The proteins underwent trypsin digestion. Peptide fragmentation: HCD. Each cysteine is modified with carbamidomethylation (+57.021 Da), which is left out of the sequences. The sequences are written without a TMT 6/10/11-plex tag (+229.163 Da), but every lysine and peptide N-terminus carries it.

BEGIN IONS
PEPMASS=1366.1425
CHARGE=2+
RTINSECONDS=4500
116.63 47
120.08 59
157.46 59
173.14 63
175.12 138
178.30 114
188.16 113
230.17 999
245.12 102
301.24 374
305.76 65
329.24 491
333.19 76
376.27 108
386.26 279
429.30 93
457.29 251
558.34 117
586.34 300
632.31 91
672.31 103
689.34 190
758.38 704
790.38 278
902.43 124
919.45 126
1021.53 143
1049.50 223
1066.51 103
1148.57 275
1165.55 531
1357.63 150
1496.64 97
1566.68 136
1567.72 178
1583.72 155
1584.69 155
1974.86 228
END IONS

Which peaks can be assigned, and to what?
* 175.12 = y1 +R
* 333.19 = y3 +AS
* 632.31 = y6 +PAM
* 689.34 = y7 +G
* 790.38 = y8 +T
* 1066.51 = y10 +FE
* 1165.55 = y11 +V
* 1496.64 = y14 +SED
* 1583.72 = y15 +S
* 329.24 = b1 +V
* 386.26 = b2 +G
* 457.29 = b3 +A
* 586.34 = b4 +E
* 758.38 = b6 +GD
* 902.43 = b8 +SG
* 1049.50 = b9 +F
* 1148.57 = b10 +V
* 245.12 = y2-NH3
* 672.31 = y7-NH3
* 1566.68 = y15-NH3
* 301.24 = a1
* 429.30 = a3
* 558.34 = a4
* 1357.63 = prec-NH3++
* 120.08 = imm(F)
* 230.17 = intact tag

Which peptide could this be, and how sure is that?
{"VGAEGDSGFVSSEDVFETGPAMASR": "99%"}

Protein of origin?
Neuronal cell adhesion molecule (Nrcam, Q810U4, Mus musculus), residues 1088 to 1112.

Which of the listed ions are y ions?
y1, y3, y6, y7, y8, y10, y11, y14 and y15.

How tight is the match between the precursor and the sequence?
Taking 1366.1396 as the calculated m/z, the error equals +2.1 ppm.

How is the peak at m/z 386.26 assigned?
The ion b2 accounts for m/z 386.26: the first 2 residues (VG), charge 1+.